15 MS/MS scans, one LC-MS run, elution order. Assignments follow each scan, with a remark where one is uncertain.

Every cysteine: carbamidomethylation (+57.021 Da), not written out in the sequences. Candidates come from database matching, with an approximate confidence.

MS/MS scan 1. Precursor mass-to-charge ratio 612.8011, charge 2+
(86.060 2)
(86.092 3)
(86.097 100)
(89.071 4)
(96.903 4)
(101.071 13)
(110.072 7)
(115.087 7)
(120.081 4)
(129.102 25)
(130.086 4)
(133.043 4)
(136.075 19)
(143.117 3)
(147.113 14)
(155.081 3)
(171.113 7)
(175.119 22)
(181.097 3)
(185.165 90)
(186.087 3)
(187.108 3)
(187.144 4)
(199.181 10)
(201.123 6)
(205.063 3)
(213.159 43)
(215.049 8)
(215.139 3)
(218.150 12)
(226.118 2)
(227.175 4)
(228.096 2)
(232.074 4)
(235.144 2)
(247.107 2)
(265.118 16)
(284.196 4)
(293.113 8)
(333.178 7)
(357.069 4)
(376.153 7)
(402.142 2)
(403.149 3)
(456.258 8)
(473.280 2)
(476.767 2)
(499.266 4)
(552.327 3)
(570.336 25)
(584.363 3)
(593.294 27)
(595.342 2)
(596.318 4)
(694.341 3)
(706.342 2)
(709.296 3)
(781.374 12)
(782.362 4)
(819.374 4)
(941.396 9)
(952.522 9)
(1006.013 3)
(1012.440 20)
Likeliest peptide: IVACSTPYN[Deamidated]AK
Certainty: near certain, 99%
Chemical formula: C53H85N13O18S; Precursor error: +1.7 ppm; Order not fixed by the main ion series: I1-V2, P7-Y8
Peak labels:
mz,ion
147.11,y1
218.15,y2
333.18,y3
593.29,y5
694.34,y6
781.37,y7
941.40,y8
1012.44,y9
213.16,b2
284.20,b3
129.10,y1-H2O
130.09,y1-NH3
201.12,y2-NH3
185.17,a2
143.12,internal VA-CO
171.11,internal VA
232.07,internal AC
376.15,internal PYN[Deamidated]
86.10,Imm-L/I
133.04,Imm-C(cam)
136.08,Imm-Y

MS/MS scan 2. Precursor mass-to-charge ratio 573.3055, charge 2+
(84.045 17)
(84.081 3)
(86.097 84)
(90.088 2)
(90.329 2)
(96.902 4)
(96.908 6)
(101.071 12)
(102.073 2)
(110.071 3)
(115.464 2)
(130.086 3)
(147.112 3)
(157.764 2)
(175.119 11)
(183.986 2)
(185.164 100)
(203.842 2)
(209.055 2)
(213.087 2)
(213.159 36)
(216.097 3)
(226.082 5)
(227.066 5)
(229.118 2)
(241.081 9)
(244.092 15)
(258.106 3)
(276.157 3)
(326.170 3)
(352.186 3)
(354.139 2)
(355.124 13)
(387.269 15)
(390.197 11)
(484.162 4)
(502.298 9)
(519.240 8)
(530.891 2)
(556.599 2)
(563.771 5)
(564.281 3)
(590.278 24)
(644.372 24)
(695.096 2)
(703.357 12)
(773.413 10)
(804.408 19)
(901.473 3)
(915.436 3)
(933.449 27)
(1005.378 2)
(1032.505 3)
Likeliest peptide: no reliable match

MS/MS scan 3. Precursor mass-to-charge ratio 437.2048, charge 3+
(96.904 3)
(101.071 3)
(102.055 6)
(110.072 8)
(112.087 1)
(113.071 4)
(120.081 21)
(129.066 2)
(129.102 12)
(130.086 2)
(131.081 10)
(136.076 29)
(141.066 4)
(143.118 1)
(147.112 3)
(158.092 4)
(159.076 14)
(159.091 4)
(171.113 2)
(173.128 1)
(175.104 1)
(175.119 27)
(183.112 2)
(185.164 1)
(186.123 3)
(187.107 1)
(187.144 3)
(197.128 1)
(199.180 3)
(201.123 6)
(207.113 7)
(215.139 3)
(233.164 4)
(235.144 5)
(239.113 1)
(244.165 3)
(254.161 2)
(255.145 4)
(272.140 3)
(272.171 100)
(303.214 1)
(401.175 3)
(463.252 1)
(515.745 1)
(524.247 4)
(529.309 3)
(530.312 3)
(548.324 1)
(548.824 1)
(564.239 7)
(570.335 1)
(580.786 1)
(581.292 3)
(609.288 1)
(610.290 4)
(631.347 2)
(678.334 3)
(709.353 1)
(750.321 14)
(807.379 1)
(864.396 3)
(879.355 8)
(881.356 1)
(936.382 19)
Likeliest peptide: TGEWYERDPR with an M+1 precursor
Certainty: toss-up, 40%
Other contenders: other - toss-up, 60%
Peak labels:
mz,ion
175.12,y1
272.17,y2
159.08,b2
158.09,y1-NH3
254.16,y2-H2O
255.15,y2-NH3
141.07,b2-H2O
131.08,a2
401.18,internal ERD
564.24,internal YERD
102.06,Imm-E
112.09,Imm-R-NH3
136.08,Imm-Y
159.09,Imm-W

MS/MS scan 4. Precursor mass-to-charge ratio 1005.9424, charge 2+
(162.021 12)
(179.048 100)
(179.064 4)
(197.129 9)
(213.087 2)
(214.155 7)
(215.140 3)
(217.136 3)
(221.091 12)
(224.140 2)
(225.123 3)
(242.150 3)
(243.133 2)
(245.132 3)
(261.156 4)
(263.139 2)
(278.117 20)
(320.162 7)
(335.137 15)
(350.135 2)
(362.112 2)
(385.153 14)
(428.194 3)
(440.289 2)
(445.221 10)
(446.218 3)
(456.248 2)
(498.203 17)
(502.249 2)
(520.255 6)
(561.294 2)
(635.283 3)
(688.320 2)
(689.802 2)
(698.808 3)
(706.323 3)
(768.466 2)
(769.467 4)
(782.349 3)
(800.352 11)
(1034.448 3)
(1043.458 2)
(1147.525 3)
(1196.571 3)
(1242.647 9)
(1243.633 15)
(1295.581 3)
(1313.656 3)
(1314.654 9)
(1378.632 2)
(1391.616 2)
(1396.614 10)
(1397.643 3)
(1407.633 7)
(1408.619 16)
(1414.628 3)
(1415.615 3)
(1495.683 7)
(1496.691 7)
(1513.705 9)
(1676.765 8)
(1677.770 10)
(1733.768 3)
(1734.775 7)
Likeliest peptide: ELEYQHPETGETVYGVC
Certainty: very likely, 90%
Chemical formula: C87H127N21O32S; Precursor error: +1.3 ppm; Peptide ends: one end was not made by the enzyme; Order not fixed by the main ion series: E1-L2, E3-H6, P7-T12
Peak labels:
mz,ion
179.05,y1
278.12,y2
335.14,y3
498.20,y4
243.13,b2
800.35,b6
1414.63,b12
1513.71,b13
1676.77,b14
1733.77,b15
225.12,b2-H2O
782.35,b6-H2O
1396.61,b12-H2O
698.81,b12-H2O(2+)
1495.68,b13-H2O
215.14,a2
221.09,internal YG
263.14,internal VY
320.16,internal VYG
1496.69,b13-H2O 13C
1677.77,b14 13C
1734.78,b15 13C

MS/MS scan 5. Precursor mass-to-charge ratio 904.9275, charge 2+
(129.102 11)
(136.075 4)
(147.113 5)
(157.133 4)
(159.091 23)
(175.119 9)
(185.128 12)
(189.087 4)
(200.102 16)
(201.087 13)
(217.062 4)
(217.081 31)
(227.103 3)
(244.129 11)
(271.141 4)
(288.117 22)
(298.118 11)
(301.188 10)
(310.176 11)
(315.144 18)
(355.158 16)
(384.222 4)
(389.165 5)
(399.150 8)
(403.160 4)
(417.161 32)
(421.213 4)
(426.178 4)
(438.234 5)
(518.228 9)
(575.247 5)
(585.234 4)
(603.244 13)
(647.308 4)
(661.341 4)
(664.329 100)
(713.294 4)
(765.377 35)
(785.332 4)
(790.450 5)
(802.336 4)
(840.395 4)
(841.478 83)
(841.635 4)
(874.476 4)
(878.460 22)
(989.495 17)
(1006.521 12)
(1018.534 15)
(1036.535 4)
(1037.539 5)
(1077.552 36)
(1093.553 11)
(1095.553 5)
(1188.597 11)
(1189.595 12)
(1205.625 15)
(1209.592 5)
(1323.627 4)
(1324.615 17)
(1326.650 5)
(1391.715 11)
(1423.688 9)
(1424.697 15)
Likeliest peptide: TDAEWQAQLTPEQYK with an M+1 precursor
Certainty: near certain, 99%
Chemical formula: C80H118N20O28; Order not fixed by the main ion series: T1-D2, P11-E12
Peak labels:
mz,ion
147.11,y1
310.18,y2
438.23,y3
664.33,y5
765.38,y6
878.46,y7
1006.52,y8
1077.55,y9
1205.63,y10
217.08,b2
288.12,b3
417.16,b4
603.24,b5
802.34,b7
129.10,y1-H2O
647.31,y5-NH3
989.50,y8-NH3
1188.60,y10-NH3
399.15,b4-H2O
585.23,b5-H2O
713.29,b6-H2O
189.09,a2
389.17,a4
575.25,a5
200.10,internal QA
201.09,internal AE
227.10,internal PE
315.14,internal WQ
355.16,internal PEQ
136.08,Imm-Y
159.09,Imm-W
1189.60,y10-NH3 13C

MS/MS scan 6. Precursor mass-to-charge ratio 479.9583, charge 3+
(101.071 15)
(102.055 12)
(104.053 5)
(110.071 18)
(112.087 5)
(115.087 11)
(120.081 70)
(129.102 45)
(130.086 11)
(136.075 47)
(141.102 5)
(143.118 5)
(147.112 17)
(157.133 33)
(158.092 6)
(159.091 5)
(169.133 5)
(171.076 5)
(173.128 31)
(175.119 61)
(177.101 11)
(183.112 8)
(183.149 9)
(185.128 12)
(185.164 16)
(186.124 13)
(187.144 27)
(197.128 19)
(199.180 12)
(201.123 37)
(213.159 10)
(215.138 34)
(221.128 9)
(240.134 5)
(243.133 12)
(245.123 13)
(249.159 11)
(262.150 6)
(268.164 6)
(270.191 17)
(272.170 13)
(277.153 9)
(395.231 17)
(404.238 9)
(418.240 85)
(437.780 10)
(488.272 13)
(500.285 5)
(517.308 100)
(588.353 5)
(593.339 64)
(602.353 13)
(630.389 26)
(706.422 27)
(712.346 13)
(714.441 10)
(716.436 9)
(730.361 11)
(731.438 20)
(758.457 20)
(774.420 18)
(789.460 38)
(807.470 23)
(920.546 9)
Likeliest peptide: RLPPELTIVGVSR with an M+1 precursor
Certainty: near certain, 99%
Chemical formula: C64H113N19O18; Order not fixed by the main ion series: R1-L2, P3-E5, G10-V11
Peak labels:
mz,ion
175.12,y1
262.15,y2
418.24,y4
517.31,y5
630.39,y6
731.44,y7
270.19,b2
593.34,b5
706.42,b6
807.47,b7
404.24,b7(2+)
920.55,b8
588.35,b11(2+)
158.09,y1-NH3
245.12,y2-NH3
500.29,y5-NH3
789.46,b7-H2O
395.23,b7-H2O(2+)
185.16,internal IV-CO
187.14,internal LT-CO
197.13,internal LT-H2O
213.16,internal IV
215.14,internal LT
243.13,internal EL
102.06,Imm-E
112.09,Imm-R-NH3

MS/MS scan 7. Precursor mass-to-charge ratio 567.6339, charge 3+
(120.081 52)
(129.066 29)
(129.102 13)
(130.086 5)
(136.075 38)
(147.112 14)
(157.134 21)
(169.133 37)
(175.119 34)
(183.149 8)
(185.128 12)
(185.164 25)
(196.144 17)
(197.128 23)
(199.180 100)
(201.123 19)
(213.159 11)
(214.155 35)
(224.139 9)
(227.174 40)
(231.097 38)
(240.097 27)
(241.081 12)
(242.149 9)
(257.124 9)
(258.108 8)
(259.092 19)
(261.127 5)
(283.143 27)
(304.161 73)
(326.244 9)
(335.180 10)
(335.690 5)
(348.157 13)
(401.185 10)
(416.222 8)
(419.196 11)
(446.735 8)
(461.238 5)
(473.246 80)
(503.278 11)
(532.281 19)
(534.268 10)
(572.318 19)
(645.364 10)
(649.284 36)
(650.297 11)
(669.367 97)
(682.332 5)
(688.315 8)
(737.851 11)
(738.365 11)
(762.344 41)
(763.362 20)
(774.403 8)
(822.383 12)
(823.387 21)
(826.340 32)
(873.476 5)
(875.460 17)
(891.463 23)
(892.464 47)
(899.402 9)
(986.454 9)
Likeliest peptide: ALSM[Oxidation]LLEQQPVGGPSR with an M+2 precursor
Certainty: near certain, 98%
Chemical formula: C72H123N21O24S; Order not fixed by the main ion series: A1-L2, S3-M4, G13-S15
Peak labels:
mz,ion
175.12,y1
416.22,y4
473.25,y5
572.32,y6
669.37,y7
185.13,b2
419.20,b4
532.28,b5
645.36,b6
774.40,b7
401.19,b4-H2O
157.13,a2
348.16,internal LSM[Oxidation]

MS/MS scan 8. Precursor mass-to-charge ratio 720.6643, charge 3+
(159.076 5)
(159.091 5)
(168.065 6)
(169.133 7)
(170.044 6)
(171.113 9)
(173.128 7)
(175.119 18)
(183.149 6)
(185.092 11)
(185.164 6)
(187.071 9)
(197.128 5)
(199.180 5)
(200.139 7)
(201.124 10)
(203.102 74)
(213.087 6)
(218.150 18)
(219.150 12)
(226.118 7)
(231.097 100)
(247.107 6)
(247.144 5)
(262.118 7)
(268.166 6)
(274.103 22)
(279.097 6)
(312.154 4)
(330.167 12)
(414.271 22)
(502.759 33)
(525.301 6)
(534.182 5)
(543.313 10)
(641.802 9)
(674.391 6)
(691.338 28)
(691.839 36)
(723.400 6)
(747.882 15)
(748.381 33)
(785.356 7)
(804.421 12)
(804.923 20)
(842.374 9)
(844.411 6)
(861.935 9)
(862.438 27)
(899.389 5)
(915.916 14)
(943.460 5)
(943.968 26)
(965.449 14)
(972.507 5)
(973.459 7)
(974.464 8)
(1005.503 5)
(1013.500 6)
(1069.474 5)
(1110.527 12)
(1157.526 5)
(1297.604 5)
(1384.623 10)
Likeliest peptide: TQ[Deamidated]VFDNASWHEWDEPVAK
Certainty: very likely, 90%
Chemical formula: C98H134N24O32; Precursor error: +5.3 ppm; Order not fixed by the main ion series: T1-Q2, D5-W9, W12-D13, P15-V16, A17-K18
Peak labels:
mz,ion
218.15,y2
414.27,y4
543.31,y5
844.41,y7
973.46,y8
1110.53,y9
842.37,y14(2+)
915.92,y15(2+)
965.45,y16(2+)
231.10,b2
330.17,b3
200.14,y2-H2O
201.12,y2-NH3
525.30,y5-H2O
213.09,b2-H2O
312.15,b3-H2O
203.10,a2
268.17,internal PVA
159.09,Imm-W
974.46,y8 13C

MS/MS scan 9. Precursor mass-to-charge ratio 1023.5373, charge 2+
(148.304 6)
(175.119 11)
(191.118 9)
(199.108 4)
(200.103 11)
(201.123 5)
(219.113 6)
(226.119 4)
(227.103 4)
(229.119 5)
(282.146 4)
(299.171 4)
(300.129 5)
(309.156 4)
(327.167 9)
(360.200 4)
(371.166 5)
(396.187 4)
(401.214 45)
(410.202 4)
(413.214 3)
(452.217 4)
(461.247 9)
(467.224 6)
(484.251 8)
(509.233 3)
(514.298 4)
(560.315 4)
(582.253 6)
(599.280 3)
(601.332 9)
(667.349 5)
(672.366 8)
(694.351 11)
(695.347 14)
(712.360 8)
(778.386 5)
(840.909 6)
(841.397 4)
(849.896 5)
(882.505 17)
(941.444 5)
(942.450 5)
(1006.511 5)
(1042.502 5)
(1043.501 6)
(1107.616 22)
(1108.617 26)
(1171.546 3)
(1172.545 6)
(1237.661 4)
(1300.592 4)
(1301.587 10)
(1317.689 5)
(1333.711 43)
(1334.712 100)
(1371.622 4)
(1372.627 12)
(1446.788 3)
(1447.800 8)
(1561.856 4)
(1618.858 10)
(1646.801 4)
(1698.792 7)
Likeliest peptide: EVAQGNLPEPQPIASIPER with an M+1 precursor
Certainty: near certain, 99%
Chemical formula: C89H145N25O30; Order not fixed by the main ion series: E1-V2, A3-N6, P8-E9, P10-Q11, P12-I13, P17-E18
Peak labels:
mz,ion
175.12,y1
401.21,y3
514.30,y4
601.33,y5
672.37,y6
882.51,y8
1107.62,y10
1333.71,y12
667.35,y12(2+)
1446.79,y13
229.12,b2
599.28,b6
712.36,b7
282.15,b3-H2O
410.20,b4-H2O
467.22,b5-H2O
582.25,b6-NH3
694.35,b7-H2O
201.12,a2
299.17,internal VAQ
300.13,internal QGN
371.17,internal AQGN
413.21,internal QGNL
452.22,internal PEPQ
1108.62,y10 13C
1334.71,y12 13C
1447.80,y13 13C

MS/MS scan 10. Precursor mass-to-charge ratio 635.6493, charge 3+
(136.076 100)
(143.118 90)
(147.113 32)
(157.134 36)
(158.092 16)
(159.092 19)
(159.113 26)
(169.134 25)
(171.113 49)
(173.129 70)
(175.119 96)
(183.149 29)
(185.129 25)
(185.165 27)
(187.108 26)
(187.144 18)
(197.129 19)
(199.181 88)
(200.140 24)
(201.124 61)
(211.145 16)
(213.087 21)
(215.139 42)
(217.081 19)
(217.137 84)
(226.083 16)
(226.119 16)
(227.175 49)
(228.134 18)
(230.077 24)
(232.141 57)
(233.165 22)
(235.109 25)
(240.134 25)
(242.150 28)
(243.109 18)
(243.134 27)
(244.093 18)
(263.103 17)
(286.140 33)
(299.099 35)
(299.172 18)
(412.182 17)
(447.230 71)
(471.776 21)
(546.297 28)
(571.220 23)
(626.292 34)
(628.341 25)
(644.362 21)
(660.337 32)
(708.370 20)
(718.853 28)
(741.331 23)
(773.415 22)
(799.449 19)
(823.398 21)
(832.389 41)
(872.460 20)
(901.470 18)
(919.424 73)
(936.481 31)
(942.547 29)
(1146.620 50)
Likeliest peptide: AVDFIAGGTFALDGHQER with an M+1 precursor
Certainty: likely, 70%
Other contenders: other - long shot, 30%
Peak labels:
mz,ion
175.12,y1
626.29,y5
741.33,y6
171.11,b2
286.14,b3
546.30,b5
158.09,y1-NH3
143.12,a2

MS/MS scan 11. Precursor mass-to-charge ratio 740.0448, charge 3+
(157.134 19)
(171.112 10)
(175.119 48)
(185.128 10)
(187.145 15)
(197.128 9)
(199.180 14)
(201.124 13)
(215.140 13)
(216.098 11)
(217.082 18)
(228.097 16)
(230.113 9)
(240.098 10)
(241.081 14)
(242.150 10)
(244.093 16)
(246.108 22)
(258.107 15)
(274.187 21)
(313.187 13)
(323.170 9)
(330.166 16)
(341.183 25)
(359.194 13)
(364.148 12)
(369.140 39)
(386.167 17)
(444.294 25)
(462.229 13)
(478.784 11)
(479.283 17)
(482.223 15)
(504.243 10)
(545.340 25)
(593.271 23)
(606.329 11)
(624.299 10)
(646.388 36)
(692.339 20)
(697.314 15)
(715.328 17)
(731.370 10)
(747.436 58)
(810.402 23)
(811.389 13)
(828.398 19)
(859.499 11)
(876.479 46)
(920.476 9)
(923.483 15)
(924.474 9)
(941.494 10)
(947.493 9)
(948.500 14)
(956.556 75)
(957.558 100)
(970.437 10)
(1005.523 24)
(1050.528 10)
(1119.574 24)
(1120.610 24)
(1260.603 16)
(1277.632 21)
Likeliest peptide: unassigned

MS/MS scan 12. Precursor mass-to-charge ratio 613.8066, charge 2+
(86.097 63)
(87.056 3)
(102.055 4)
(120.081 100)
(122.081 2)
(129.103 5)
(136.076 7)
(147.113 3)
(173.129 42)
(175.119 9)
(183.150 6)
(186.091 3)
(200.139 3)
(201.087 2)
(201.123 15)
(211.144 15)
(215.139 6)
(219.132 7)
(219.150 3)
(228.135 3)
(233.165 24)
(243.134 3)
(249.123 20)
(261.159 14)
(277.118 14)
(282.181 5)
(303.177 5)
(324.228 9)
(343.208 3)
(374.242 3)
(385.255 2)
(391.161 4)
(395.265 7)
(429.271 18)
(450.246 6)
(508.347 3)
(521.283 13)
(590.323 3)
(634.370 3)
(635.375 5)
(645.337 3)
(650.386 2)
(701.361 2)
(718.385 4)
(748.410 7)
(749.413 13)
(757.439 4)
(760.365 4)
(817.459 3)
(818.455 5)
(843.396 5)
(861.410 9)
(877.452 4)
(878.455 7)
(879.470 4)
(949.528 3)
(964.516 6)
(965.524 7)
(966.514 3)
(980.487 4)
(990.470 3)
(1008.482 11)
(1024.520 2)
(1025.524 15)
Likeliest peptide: RPDYLDTFLS
Certainty: toss-up, 55%
Other contenders: other - toss-up, 45%
Peak labels:
mz,ion
219.13,y2
645.34,b5
760.37,b6
861.41,b7
1008.48,b8
201.12,y2-H2O
843.40,b7-H2O
990.47,b8-H2O
980.49,a8
86.10,Imm-L/I
120.08,Imm-F
136.08,Imm-Y

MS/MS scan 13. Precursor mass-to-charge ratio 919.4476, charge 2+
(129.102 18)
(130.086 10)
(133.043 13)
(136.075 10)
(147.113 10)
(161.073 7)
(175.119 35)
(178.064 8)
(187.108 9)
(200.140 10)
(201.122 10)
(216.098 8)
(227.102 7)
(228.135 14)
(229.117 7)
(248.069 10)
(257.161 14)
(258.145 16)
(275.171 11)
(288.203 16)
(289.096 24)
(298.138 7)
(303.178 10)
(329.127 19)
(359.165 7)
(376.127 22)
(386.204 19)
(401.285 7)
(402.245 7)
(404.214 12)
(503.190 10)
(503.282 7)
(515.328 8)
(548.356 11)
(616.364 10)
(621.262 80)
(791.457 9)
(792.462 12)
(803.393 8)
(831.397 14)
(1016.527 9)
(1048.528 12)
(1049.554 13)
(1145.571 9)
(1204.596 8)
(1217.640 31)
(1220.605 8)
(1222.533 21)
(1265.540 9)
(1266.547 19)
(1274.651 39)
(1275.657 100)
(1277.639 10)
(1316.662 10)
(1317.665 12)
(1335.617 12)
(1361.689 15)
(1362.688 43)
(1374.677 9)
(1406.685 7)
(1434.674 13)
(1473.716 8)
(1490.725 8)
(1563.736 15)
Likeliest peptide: VSCQSPEEQGWFLLR with an M+2 precursor
Certainty: likely, 75%
Other contenders: VSCQSPEEQ[Deamidated]GWFLLR with an M+1 precursor - long shot, 20%
A deamidated peptide is hard to tell from a heavier isotope of the unmodified one.
Peak labels (first sequence):
mz,ion
175.12,y1
288.20,y2
401.29,y3
548.36,y4
791.46,y6
1274.65,y10
1361.69,y11
187.11,b2
329.13,b3-H2O
133.04,Imm-C(cam)
792.46,y6 13C
1275.66,y10 13C
1362.69,y11 13C

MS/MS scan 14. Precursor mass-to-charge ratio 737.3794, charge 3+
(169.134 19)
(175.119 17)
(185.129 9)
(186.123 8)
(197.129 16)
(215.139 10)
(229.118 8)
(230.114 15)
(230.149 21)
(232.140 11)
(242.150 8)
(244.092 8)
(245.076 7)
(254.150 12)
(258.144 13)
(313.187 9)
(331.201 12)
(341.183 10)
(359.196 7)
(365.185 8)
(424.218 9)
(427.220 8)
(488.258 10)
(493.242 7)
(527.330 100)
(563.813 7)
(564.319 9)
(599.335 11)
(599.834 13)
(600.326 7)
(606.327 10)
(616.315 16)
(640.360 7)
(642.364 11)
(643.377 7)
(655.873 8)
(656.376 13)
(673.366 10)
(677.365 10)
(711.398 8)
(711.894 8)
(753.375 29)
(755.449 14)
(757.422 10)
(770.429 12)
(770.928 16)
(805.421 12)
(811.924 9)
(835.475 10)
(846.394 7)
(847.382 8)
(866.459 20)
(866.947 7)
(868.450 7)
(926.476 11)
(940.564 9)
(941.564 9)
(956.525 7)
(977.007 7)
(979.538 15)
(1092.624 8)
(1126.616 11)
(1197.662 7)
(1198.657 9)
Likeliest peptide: no confident match

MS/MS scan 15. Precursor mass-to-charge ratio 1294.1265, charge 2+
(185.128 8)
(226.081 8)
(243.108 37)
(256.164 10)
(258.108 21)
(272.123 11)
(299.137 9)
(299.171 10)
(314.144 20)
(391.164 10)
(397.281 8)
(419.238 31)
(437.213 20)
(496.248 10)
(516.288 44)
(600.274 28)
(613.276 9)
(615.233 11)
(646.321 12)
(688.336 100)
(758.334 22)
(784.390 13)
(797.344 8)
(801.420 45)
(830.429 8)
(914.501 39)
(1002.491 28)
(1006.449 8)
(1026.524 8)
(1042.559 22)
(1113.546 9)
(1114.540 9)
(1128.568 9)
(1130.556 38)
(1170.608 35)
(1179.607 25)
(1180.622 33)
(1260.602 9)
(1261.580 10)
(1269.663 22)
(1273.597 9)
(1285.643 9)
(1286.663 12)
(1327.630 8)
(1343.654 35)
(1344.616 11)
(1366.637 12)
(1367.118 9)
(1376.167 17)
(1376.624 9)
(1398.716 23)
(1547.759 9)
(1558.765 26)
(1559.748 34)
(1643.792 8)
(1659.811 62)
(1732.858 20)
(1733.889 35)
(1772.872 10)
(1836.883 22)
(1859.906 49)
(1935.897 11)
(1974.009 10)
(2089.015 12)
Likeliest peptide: NQAGED[Methyl]VSITCEVQQLLGDNQVR
Certainty: toss-up, 55%
Other contenders: NQAGE[Methyl]DVSITCEVQQLLGDNQVR - long shot, 20%; other - long shot, 25%
The doubt is over which residue is modified.
Peak labels (first sequence):
mz,ion
516.29,y4
688.34,y6
801.42,y7
914.50,y8
1042.56,y9
1170.61,y10
1398.72,y12
1558.77,y13
1659.81,y14
1772.87,y15
1859.91,y16
243.11,b2
314.14,b3
784.39,y7-NH3
1128.57,y20-H2O(2+)
226.08,b2-NH3
797.34,b8-H2O
258.11,internal AGE

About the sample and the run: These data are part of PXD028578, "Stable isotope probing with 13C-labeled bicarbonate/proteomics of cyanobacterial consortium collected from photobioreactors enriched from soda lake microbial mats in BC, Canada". Experimental condition: organism: cyanobacterial consortium (Candidatus Phormidium alkaliphilum with heterotrophic bacteria); material: cell pellet; treatment: 13C-bicarbonate (2% 13C); setting: stirred photobioreactor, 16:8 h light:dark. The peptides result from digestion with trypsin. Peptides were fragmented with HCD and the spectra were recorded on Q Exactive.